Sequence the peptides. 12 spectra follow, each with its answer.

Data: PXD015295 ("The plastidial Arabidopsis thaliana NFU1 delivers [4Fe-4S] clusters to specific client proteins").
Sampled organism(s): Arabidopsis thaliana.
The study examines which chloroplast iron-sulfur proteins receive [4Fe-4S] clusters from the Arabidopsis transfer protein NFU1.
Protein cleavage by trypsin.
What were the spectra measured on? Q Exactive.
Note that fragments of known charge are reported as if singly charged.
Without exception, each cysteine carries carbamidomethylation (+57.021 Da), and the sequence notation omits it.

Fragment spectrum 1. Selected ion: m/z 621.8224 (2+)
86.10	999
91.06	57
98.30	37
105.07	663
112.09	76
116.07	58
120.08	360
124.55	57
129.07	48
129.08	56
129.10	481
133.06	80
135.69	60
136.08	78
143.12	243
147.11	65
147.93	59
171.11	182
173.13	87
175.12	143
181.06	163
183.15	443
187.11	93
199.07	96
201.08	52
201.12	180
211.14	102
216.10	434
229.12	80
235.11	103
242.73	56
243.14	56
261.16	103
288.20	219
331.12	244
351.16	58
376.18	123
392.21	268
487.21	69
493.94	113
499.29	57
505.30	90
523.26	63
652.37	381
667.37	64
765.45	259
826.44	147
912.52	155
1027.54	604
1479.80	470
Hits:
* SQDFLFISGTK (0.99)
Modifications: none
Mass error: +0.8 ppm
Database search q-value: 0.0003
Annotated peaks:
86.10	999	L/I immonium
91.06	57	?
98.30	37	?
105.07	663	?
112.09	76	?
116.07	58	?
120.08	360	F immonium
124.55	57	?
129.07	48	?
129.08	56	?
129.10	481	y1-H2O
133.06	80	?
135.69	60	?
136.08	78	?
143.12	243	?
147.11	65	y1
147.93	59	?
171.11	182	?
173.13	87	internal-IS-CO
175.12	143	?
181.06	163	?
183.15	443	?
187.11	93	?
199.07	96	b2-NH3
201.08	52	?
201.12	180	internal-IS
211.14	102	?
216.10	434	b2
229.12	80	?
235.11	103	?
242.73	56	?
243.14	56	?
261.16	103	internal-FL
288.20	219	?
331.12	244	b3
351.16	58	?
376.18	123	internal-DFL
392.21	268	y4
487.21	69	?
493.94	113	?
499.29	57	?
505.30	90	y5
523.26	63	?
652.37	381	y6
667.37	64	?
765.45	259	y7
826.44	147	?
912.52	155	y8
1027.54	604	y9
1479.80	470	?

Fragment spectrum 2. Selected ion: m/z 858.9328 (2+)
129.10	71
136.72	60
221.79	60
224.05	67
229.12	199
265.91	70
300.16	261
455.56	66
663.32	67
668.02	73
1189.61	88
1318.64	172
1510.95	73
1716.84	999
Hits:
* DLAVEGNEIIREACK (0.90)
Modifications: only the fixed ones
Mass error: -0.1 ppm
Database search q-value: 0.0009
Protein: Ribulose bisphosphate carboxylase large chain (rbcL, O03042)
Annotated peaks:
129.10	71	y1-H2O
136.72	60	?
221.79	60	?
224.05	67	?
229.12	199	b2
265.91	70	?
300.16	261	b3
455.56	66	?
663.32	67	y5
668.02	73	?
1189.61	88	y10
1318.64	172	y11
1510.95	73	?
1716.84	999	?

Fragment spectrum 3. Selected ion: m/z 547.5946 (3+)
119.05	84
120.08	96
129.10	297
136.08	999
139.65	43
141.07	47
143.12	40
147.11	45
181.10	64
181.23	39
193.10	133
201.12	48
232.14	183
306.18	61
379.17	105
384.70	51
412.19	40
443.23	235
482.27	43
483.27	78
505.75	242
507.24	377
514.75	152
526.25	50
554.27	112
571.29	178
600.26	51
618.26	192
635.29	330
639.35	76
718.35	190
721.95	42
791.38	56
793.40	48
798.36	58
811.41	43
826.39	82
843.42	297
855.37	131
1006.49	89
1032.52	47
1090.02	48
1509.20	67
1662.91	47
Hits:
* KEQLGTEGYQQM[Oxidation]GR (0.90)
Modifications: oxidation on M12
Mass error: -0.3 ppm
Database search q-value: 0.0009
Annotated peaks:
119.05	84	?
120.08	96	?
129.10	297	?
136.08	999	Y immonium
139.65	43	?
141.07	47	?
143.12	40	?
147.11	45	?
181.10	64	?
181.23	39	?
193.10	133	?
201.12	48	?
232.14	183	y2
306.18	61	?
379.17	105	y3
384.70	51	b7-H2O++
412.19	40	?
443.23	235	y4-CH4SO
482.27	43	b4-NH3
483.27	78	?
505.75	242	?
507.24	377	y4
514.75	152	?
526.25	50	?
554.27	112	?
571.29	178	y5-CH4SO
600.26	51	?
618.26	192	y5-NH3
635.29	330	y5
639.35	76	b6-H2O
718.35	190	?
721.95	42	?
791.38	56	y7-CH4SO
793.40	48	?
798.36	58	y6
811.41	43	?
826.39	82	b8-NH3
843.42	297	b8
855.37	131	y7
1006.49	89	b9
1032.52	47	?
1090.02	48	?
1509.20	67	?
1662.91	47	?

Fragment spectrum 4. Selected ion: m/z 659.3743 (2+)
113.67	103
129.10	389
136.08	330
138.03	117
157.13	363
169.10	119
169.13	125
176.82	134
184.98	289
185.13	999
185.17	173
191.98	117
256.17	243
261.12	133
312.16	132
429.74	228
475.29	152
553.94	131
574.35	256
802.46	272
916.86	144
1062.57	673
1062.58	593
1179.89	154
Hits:
* IAAPYDLVVQTK (0.90)
Modifications: none
Mass error: +0.0 ppm
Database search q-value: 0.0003
Annotated peaks:
113.67	103	?
129.10	389	y1-H2O
136.08	330	Y immonium
138.03	117	?
157.13	363	a2
169.10	119	internal-AP
169.13	125	?
176.82	134	?
184.98	289	?
185.13	999	b2
185.17	173	?
191.98	117	?
256.17	243	b3
261.12	133	internal-PY
312.16	132	?
429.74	228	?
475.29	152	y4
553.94	131	?
574.35	256	y5
802.46	272	y7
916.86	144	?
1062.57	673	?
1062.58	593	y9
1179.89	154	?

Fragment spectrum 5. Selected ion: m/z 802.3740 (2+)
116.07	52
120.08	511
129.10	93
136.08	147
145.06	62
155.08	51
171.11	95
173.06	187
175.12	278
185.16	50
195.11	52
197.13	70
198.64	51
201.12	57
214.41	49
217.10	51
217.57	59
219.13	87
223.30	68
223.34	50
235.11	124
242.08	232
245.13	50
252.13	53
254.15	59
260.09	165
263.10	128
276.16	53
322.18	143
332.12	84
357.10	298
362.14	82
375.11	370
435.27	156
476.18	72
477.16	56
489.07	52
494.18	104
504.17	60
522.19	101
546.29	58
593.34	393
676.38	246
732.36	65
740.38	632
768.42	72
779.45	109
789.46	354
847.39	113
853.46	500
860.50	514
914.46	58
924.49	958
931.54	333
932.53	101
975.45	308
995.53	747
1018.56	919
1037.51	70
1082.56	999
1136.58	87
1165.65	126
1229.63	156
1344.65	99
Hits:
* DGSDFSAAIM[Oxidation]SALFR (0.99)
Modifications: oxidation on M10
Mass error: -0.8 ppm
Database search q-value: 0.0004
Annotated peaks:
116.07	52	?
120.08	511	F immonium
129.10	93	?
136.08	147	?
145.06	62	a2
155.08	51	?
171.11	95	?
173.06	187	b2
175.12	278	y1
185.16	50	?
195.11	52	?
197.13	70	?
198.64	51	?
201.12	57	?
214.41	49	?
217.10	51	internal-FS-H2O
217.57	59	?
219.13	87	?
223.30	68	?
223.34	50	?
235.11	124	internal-FS
242.08	232	b3-H2O
245.13	50	?
252.13	53	?
254.15	59	?
260.09	165	b3
263.10	128	internal-DF
276.16	53	?
322.18	143	y2
332.12	84	?
357.10	298	b4-H2O
362.14	82	?
375.11	370	b4
435.27	156	y3
476.18	72	?
477.16	56	?
489.07	52	?
494.18	104	?
504.17	60	b5-H2O
522.19	101	b5
546.29	58	?
593.34	393	y5
676.38	246	y6-CH4SO
732.36	65	?
740.38	632	y6
768.42	72	?
779.45	109	?
789.46	354	y7-CH4SO
847.39	113	?
853.46	500	y7
860.50	514	y8-CH4SO
914.46	58	?
924.49	958	y8
931.54	333	?
932.53	101	?
975.45	308	?
995.53	747	y9
1018.56	919	y10-CH4SO
1037.51	70	?
1082.56	999	y10
1136.58	87	?
1165.65	126	?
1229.63	156	y11
1344.65	99	y12

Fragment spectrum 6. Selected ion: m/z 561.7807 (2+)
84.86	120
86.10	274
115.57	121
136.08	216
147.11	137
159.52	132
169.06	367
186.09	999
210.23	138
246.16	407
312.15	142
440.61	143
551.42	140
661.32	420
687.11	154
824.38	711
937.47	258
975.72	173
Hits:
* GQIYSVNDAR (0.90)
Modifications: none
Mass error: +0.3 ppm
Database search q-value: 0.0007
Annotated peaks:
84.86	120	?
86.10	274	L/I immonium
115.57	121	?
136.08	216	Y immonium
147.11	137	?
159.52	132	?
169.06	367	b2-NH3
186.09	999	b2
210.23	138	?
246.16	407	y2
312.15	142	?
440.61	143	?
551.42	140	?
661.32	420	y6
687.11	154	?
824.38	711	y7
937.47	258	y8
975.72	173	?

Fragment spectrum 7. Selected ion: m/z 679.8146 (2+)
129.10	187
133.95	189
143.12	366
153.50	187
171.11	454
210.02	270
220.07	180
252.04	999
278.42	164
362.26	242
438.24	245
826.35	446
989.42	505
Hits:
* AVAQYASDDGFSK (0.90)
Modifications: none
Mass error: -0.3 ppm
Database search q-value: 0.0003
Protein: (thale cress) hypothetical protein (AXX17_At2g22160, A0A178VTP7)
Annotated peaks:
129.10	187	y1-H2O
133.95	189	?
143.12	366	a2
153.50	187	?
171.11	454	b2
210.02	270	?
220.07	180	?
252.04	999	?
278.42	164	?
362.26	242	?
438.24	245	y4
826.35	446	y8
989.42	505	y9

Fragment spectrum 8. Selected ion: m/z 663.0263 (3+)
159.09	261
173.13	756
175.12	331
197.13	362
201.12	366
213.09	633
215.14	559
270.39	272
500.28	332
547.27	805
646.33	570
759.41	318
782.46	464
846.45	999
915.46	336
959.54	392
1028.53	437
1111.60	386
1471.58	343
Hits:
* ATRLDGVDSLLSIVQM[Oxidation]PR (0.90)
Modifications: oxidation on M16
Mass error: +0.1 ppm
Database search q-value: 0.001
Annotated peaks:
159.09	261	?
173.13	756	internal-SL-CO
175.12	331	y1
197.13	362	?
201.12	366	internal-SL
213.09	633	?
215.14	559	?
270.39	272	?
500.28	332	?
547.27	805	y4
646.33	570	y5
759.41	318	y6
782.46	464	y7-CH4SO
846.45	999	y7
915.46	336	b9
959.54	392	y8
1028.53	437	b10
1111.60	386	?
1471.58	343	?

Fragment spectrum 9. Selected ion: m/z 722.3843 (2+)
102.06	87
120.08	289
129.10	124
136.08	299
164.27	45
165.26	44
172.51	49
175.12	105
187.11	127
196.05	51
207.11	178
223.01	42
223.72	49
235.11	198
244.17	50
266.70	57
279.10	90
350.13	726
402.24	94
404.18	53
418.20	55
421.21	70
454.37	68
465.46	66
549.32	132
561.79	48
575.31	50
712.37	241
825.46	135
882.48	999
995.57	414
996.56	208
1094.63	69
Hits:
* AYDVLGLYFGLGR (0.99)
Modifications: none
Mass error: -1.2 ppm
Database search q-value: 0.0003
Annotated peaks:
102.06	87	?
120.08	289	F immonium
129.10	124	?
136.08	299	Y immonium
164.27	45	?
165.26	44	?
172.51	49	?
175.12	105	y1
187.11	127	?
196.05	51	?
207.11	178	a2
223.01	42	?
223.72	49	?
235.11	198	b2
244.17	50	?
266.70	57	?
279.10	90	internal-YD
350.13	726	b3
402.24	94	y4
404.18	53	?
418.20	55	?
421.21	70	?
454.37	68	?
465.46	66	?
549.32	132	y5
561.79	48	?
575.31	50	?
712.37	241	y6
825.46	135	y7
882.48	999	y8
995.57	414	y9
996.56	208	?
1094.63	69	y10

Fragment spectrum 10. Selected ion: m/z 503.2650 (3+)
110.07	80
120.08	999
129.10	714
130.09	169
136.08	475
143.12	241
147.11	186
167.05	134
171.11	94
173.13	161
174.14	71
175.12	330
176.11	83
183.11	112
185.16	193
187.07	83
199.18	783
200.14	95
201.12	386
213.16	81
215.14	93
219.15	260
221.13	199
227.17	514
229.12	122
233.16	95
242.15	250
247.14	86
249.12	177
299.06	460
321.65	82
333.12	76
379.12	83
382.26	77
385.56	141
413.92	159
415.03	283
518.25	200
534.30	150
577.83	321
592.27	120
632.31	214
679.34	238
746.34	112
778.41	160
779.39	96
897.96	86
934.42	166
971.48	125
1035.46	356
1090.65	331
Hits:
* ILVFTSTSDIHM[Oxidation]K (0.90)
Modifications: oxidation on M12
Mass error: -1.4 ppm
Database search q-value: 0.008
Annotated peaks:
110.07	80	H immonium
120.08	999	F immonium
129.10	714	y1-H2O
130.09	169	y1-NH3
136.08	475	?
143.12	241	?
147.11	186	y1
167.05	134	?
171.11	94	?
173.13	161	?
174.14	71	?
175.12	330	?
176.11	83	?
183.11	112	?
185.16	193	?
187.07	83	?
199.18	783	a2
200.14	95	?
201.12	386	?
213.16	81	?
215.14	93	?
219.15	260	?
221.13	199	?
227.17	514	b2
229.12	122	?
233.16	95	?
242.15	250	?
247.14	86	?
249.12	177	?
299.06	460	?
321.65	82	y5-NH3++
333.12	76	?
379.12	83	?
382.26	77	?
385.56	141	?
413.92	159	?
415.03	283	?
518.25	200	y9++
534.30	150	?
577.83	321	?
592.27	120	?
632.31	214	y11-H2O++
679.34	238	?
746.34	112	y6
778.41	160	?
779.39	96	?
897.96	86	?
934.42	166	y8
971.48	125	y9-CH4SO
1035.46	356	y9
1090.65	331	?

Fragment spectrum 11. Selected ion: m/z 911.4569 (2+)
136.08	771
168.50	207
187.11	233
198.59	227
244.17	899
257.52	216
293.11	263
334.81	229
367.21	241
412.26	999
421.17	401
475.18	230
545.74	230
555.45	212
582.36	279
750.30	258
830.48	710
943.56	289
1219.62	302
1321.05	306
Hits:
* [Gln->pyro-Glu]-QAYEQFEIFTGLPAPK (0.90)
Modifications: cyclisation to pyroglutamate on the N-terminus
Mass error: +0.4 ppm
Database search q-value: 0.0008
Annotated peaks:
136.08	771	Y immonium
168.50	207	?
187.11	233	?
198.59	227	?
244.17	899	y2
257.52	216	?
293.11	263	internal-YE
334.81	229	?
367.21	241	?
412.26	999	y4
421.17	401	internal-YEQ
475.18	230	b4
545.74	230	?
555.45	212	?
582.36	279	y6
750.30	258	b6
830.48	710	y8
943.56	289	y9
1219.62	302	?
1321.05	306	?

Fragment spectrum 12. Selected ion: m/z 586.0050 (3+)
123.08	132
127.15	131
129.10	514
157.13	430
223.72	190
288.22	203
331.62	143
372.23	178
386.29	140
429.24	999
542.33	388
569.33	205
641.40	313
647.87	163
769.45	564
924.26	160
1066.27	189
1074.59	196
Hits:
* ALGVDILTGFGAVLGPQK (0.90)
Modifications: none
Mass error: +0.1 ppm
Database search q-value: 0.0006
Annotated peaks:
123.08	132	?
127.15	131	?
129.10	514	y1-H2O
157.13	430	a2
223.72	190	?
288.22	203	?
331.62	143	?
372.23	178	y3
386.29	140	?
429.24	999	y4
542.33	388	y5
569.33	205	b6
641.40	313	y6
647.87	163	?
769.45	564	y8
924.26	160	?
1066.27	189	?
1074.59	196	y11